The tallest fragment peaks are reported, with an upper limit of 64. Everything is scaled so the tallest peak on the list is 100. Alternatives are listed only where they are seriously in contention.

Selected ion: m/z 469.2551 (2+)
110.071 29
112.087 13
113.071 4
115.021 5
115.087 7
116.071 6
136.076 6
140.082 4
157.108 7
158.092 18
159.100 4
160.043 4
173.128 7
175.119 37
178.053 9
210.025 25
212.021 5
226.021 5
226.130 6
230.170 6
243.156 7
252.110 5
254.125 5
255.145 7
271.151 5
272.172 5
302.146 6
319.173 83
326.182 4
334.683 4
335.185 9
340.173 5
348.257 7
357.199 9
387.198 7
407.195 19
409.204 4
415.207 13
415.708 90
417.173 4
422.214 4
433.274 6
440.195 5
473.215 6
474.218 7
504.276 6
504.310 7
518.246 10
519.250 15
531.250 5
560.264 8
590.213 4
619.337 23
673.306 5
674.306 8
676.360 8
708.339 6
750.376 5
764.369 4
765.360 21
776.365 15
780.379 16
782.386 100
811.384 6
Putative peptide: [TMTpro]-GAADGSR
How sure: 95%
Could also be: n/a
Mods: a TMTpro tag on the N-terminus
Molecular formula: C31[13C]7H65N11[15N]2O14
Calculated mass: 936.4949 Da
Precursor mass error: +0.7 ppm
Bonds covered: 5 of 6
Observed mass: 936.496 Da
Order taken from the database: G1-A2
Assigned peaks: 175.119 [y1], 319.173 [y3], 433.274 [b2], 504.310 [b3], 619.337 [b4], 676.360 [b5], 157.108 [y1-H2O], 158.092 [y1-NH3], 302.146 [y3-NH3], 417.173 [y4-NH3], 112.087 [immonium R-NH3]

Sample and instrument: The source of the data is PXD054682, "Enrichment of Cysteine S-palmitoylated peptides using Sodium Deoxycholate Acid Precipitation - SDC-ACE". Species listed for the study: Acyrthosiphon pisum and Mus musculus. Sample details: material: tissue membrane protein fraction (pooled TMT mix of six tissues); tmt channels: kidney, heart, brain, liver, brown adipose tissue, white adipose tissue (2 replicates each), tissue mixture; extract: SDC-ACE enriched de-palmitoylated peptides; method: TMTpro labelling, high pH RP fractionation, Orbitrap Exploris 480, HCD; fraction: high pH fraction 04. The protein sample was treated with trypsin for digestion. For these spectra the fragmentation method was HCD.